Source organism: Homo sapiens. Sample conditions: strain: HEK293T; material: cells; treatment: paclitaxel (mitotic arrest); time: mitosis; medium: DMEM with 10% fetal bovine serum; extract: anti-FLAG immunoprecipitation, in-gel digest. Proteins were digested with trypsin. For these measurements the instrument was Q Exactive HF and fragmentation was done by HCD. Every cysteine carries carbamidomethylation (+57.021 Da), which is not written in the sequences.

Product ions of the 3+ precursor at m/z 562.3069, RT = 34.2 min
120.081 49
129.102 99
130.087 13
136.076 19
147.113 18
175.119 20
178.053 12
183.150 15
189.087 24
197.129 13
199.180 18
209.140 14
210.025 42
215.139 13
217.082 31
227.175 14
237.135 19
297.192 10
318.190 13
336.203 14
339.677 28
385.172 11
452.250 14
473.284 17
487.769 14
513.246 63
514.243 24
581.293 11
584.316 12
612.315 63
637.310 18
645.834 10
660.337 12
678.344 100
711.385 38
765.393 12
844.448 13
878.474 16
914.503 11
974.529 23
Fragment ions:
120.081	immonium F
129.102	y1-H2O
130.087	y1-NH3
147.113	y1
197.129	int. VP
209.140	int. VH-CO
237.135	int. VH
297.192	int. PAK
336.203	int. VHV
339.677	y6^2+
385.172	int. PEGT
452.250	y4
487.769	y9^2+
513.246	b4
581.293	y5
584.316	a5
612.315	b5
660.337	y6-H2O
678.344	y6
711.385	b6
974.529	y9
Candidates, best first:
#1 [+27.9949]-TFVHVVPAKPEGTFK, fairly confident, 85%
Mods: formylation on the N-terminus
Chemical formula: C80H121N19O21
Monoisotopic mass: 1683.8984 Da
Mass error: +0.3 ppm
Matched intensity: 65%
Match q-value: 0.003
From protein: Large ribosomal subunit protein bL27m (MRPL27, Q9P0M9)
Precursor neutral mass: 1683.899 Da